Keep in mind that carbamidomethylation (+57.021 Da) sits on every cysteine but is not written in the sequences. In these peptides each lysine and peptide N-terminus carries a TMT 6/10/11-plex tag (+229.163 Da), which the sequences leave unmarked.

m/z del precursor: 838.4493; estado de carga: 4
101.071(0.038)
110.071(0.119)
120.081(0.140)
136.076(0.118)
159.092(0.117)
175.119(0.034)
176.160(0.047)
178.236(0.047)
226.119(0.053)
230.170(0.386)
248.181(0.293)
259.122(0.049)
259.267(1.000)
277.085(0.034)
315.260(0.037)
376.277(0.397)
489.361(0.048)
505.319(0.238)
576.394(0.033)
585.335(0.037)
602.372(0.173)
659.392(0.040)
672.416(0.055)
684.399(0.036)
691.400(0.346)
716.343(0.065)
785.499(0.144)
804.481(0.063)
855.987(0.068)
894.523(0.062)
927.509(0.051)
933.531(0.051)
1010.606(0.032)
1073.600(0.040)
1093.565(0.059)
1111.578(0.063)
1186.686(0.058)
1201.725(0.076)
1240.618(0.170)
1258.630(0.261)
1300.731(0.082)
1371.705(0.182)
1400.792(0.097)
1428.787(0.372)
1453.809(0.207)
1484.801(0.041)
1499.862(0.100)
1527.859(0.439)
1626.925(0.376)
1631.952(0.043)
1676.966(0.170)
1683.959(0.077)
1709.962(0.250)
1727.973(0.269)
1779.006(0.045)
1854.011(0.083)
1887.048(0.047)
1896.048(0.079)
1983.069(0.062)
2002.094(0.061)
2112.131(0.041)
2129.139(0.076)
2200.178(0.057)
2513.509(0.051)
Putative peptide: ENQDKINQVVTWSQAAM(ox)EIWEK
Conf.: 0.99
Monoisotopic mass: 3349.7585 Da
Matched intensity: 49%
Bonds covered: 15 of 21
Protein: UPF0478 protein YtxG (ytxG, P40779)
Order not shown by the fragments: E1-D4, W12-Q14, A16-M17
Ions assigned:
m/z 101.071: Q immonium
m/z 159.092: W immonium
m/z 230.170: tag ion
m/z 277.085: internal M(ox)E
m/z 376.277: y1
m/z 505.319: y2
m/z 585.335: b6-NH3^2+
m/z 691.400: y3
m/z 716.343: b4
m/z 804.481: y4
m/z 933.531: y5
m/z 1073.600: b5
m/z 1186.686: b6
m/z 1300.731: b7
m/z 1400.792: a8
m/z 1428.787: b8
m/z 1499.862: a9
m/z 1527.859: b9
m/z 1626.925: b10
m/z 1709.962: b11-H2O
m/z 1727.973: b11
m/z 1896.048: b12-H2O
m/z 1983.069: b13-H2O
m/z 2112.131: b14-NH3
m/z 2129.139: b14
m/z 2200.178: b15
Looks chimeric with: IIESLPQLGGQLSALYPEK [z=3] - y3 602.372, b4 672.416, b5 785.499, b7 1010.606

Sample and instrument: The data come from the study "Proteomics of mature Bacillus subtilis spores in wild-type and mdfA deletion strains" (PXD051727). The material is from Bacillus subtilis PY79. Spores lysed in 8 M urea, reduced with TCEP, alkylated with chloroacetamide, digested with LysC and trypsin, C18 desalted, TMT10plex labelled, high-pH reversed-phase fractionated into 8 fractions; nano-UPLC C18 with Orbitrap Fusion Lumos HCD data-dependent acquisition. Conditions of this sample: strain: PY79; material: mature spores; extract: high pH reversed-phase peptide fraction; fraction: 6. The protease used was trypsin.